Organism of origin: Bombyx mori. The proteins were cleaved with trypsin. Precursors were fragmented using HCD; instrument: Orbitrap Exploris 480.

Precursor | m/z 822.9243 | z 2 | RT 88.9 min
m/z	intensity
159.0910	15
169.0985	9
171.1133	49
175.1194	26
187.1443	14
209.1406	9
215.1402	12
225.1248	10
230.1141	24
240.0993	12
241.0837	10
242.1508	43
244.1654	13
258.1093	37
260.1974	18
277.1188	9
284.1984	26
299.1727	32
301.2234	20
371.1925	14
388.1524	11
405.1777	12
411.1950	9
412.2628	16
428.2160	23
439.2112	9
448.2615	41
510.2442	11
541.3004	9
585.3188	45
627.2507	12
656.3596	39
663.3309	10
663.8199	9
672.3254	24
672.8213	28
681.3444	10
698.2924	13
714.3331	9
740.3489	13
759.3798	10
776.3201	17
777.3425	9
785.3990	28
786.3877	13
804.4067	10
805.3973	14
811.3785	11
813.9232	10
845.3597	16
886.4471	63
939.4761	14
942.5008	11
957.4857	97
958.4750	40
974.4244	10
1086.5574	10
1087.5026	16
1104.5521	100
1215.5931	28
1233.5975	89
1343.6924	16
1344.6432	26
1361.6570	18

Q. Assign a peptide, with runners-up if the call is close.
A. IGLQEFATEAHGMIK
Chance of being right: 0.99

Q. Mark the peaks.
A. {"171.11": "b2", "230.11": "internal-QE-CO", "240.10": "internal-QE-H2O", "242.15": "internal-LQ", "258.11": "internal-QE", "260.20": "y2", "277.12": "internal-EF", "284.20": "b3", "299.17": "internal-GLQ", "371.19": "internal-LQE", "405.18": "internal-QEF", "428.22": "internal-GLQE", "439.21": "internal-HGMI", "448.26": "y4", "541.30": "b5", "585.32": "y5", "656.36": "y6", "672.33": "y12-H2O++", "672.82": "y12-NH3++", "785.40": "y7", "813.92": "precursor-H2O++", "886.45": "y8", "939.48": "y9-H2O", "957.49": "y9", "1104.55": "y10", "1215.59": "y11-H2O", "1233.60": "y11", "1344.64": "y12-NH3", "1361.66": "y12"}

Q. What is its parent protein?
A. Succinate--CoA ligase [ADP-forming] subunit beta, mitochondrial (A0A8R2M1B7), residues 214 to 228; number of other genes with the same peptide: 2.